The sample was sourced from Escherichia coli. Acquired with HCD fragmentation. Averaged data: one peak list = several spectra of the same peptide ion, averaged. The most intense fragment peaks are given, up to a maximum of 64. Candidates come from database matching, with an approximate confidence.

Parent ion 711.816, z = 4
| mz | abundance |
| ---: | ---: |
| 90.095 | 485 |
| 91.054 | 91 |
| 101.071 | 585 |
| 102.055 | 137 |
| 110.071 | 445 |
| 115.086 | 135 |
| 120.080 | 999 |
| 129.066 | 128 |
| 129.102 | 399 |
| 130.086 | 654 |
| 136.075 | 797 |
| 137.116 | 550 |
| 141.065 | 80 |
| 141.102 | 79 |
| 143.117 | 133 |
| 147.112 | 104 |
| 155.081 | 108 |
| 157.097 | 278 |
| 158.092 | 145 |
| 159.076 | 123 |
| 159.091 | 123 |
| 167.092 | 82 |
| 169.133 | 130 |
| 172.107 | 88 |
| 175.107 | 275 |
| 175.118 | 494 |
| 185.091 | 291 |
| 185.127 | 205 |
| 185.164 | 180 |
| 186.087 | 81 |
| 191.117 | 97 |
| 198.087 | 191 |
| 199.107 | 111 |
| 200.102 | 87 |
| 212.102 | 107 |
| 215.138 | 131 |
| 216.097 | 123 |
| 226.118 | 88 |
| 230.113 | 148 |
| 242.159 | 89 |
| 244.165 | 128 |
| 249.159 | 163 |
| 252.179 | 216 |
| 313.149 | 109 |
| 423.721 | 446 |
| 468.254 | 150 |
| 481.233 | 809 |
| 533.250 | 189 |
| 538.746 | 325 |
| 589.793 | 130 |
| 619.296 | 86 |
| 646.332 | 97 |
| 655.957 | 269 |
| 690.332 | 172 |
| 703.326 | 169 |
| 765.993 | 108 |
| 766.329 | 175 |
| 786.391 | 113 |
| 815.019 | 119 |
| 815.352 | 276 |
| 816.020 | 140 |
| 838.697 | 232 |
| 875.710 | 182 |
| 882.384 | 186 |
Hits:
1. TTQAFSQDCRWDTLDDDRANGC[+57.0215]IR, 90%
PTMs: carbamidomethylation on C22
Matched intensity: 43%
From protein: Dihydroxy-acid dehydratase (ilvD, P05791)
Protein positions: 387-410
Protein's organism: Escherichia coli
Residues whose order the peaks leave open: T1-Q3, S6-D8, C9-D12, T13-D15, N20-I23
Peaks accounted for:
- Q immonium, 101.071
- F immonium, 120.080
- y1-NH3, 158.092
- W immonium, 159.091
- a2, 175.107
- y1, 175.118
- b2-H2O, 185.091
- b3-H2O, 313.149
- y7²⁺, 423.721
- y8²⁺, 481.233
- y9²⁺, 538.746
- y5, 619.296
- y16³⁺, 655.957
- y6, 690.332
- y12²⁺, 703.326
- y19³⁺, 765.993
- y19³⁺+i, 766.329
- y20³⁺, 815.019
- y20³⁺+i, 815.352
- y21³⁺, 838.697